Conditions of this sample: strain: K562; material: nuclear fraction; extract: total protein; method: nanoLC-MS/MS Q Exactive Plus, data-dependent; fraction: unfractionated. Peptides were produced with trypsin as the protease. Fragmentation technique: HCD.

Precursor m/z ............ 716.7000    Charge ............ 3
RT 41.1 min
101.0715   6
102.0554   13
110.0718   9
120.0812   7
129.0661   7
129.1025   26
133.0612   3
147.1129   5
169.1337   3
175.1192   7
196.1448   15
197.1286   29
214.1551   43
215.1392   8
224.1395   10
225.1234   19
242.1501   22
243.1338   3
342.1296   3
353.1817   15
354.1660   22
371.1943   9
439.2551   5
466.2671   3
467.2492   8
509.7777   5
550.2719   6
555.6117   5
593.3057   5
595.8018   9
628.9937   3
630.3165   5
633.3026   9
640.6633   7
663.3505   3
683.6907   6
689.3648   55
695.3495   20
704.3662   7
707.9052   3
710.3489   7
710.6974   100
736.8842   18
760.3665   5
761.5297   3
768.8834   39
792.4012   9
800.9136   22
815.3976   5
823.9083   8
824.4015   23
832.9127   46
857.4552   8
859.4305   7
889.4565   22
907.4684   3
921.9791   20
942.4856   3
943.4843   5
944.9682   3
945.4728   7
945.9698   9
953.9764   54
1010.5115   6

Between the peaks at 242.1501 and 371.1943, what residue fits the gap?
The gap equals 129.0442 and corresponds to glutamate (E), which has a residue mass of 129.0426.

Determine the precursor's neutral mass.
Result 2147.078 Da; calc: (m/z − 1.00728) × 3.

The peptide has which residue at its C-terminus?
It is lysine (K).

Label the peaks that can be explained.
ion	m/z
a1	101.0715
Imm-E	102.0554
Imm-F	120.0812
y1-H2O	129.1025
y1	147.1129
a2	214.1551
IE-CO internal	215.1392
b2-H2O	224.1395
b2-NH3	225.1234
b2	242.1501
IE internal	243.1338
b3-H2O	353.1817
b3-NH3	354.1660
b3	371.1943
b4-H2O	466.2671
b4-NH3	467.2492
y8(2+)	509.7777
y15(3+)	593.3057
y10(2+)	595.8018
y5	633.3026
y12-CH4SO(2+)	663.3505
y12(2+)	695.3495
prec-H2O(3+)	710.6974
y13-CH4SO(2+)	736.8842
y13-NH3(2+)	760.3665
y13(2+)	768.8834
y14-CH4SO(2+)	800.9136
y14-H2O(2+)	823.9083
y14-NH3(2+)	824.4015
y14(2+)	832.9127
y15-CH4SO(2+)	857.4552
y15(2+)	889.4565
y16-CH4SO(2+)	921.9791
y16-H2O(2+)	944.9682
y16(2+)	953.9764
y17(2+)	1010.5115

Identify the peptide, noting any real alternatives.
QIEIQFAQGDRKTPNQM[+15.9949]K, 0.99